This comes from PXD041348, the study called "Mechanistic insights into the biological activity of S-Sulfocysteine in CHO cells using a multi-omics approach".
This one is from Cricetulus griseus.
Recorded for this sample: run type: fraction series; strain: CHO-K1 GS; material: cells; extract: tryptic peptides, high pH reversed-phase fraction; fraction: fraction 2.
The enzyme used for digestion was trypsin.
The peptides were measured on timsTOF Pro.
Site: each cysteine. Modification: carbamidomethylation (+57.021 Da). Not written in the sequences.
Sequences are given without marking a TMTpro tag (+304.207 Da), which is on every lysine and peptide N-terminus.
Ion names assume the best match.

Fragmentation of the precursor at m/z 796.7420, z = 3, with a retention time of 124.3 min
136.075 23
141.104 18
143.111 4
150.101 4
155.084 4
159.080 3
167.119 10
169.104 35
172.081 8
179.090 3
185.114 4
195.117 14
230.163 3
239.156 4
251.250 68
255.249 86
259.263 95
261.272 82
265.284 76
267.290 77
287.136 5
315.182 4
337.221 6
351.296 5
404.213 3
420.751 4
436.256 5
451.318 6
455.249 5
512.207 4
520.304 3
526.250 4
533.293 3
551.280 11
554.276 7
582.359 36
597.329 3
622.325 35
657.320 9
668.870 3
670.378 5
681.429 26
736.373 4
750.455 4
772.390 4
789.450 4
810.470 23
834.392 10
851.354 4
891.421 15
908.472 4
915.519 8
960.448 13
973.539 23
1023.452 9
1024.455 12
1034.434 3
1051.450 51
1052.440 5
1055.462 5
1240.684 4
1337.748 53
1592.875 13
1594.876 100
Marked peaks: 451.318 -> y(1)+ +K, 582.359 -> y(2)+ +M, 681.429 -> y(3)+ +V, 810.470 -> y(4)+ +E, 973.539 -> y(5)+ +Y, 1240.684 -> y(8)+ +PAV, 1337.748 -> y(9)+ +P, 436.256 -> b(1)+ +M, 551.280 -> b(2)+ +D, 622.325 -> b(3)+ +A, 834.392 -> b(5)+ +PD, 891.421 -> b(6)+ +G, 1051.450 -> b(7)+ +C, 1023.452 -> a(7)+, 657.320 -> internal-PPAVYE, 136.075 -> imm. Y, 1024.455 -> a(7)+ M+1
Match: MDAPDGCPPAVYEVMK
Probability correct: 0.90
Also possible: -
Modified residues: only the fixed ones
Monoisotopic mass: 2387.1821 Da
Explained intensity: 30%
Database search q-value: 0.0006
Neutral mass: 2387.204 Da
Residues whose order the peaks leave open: P4-D5, P9-V11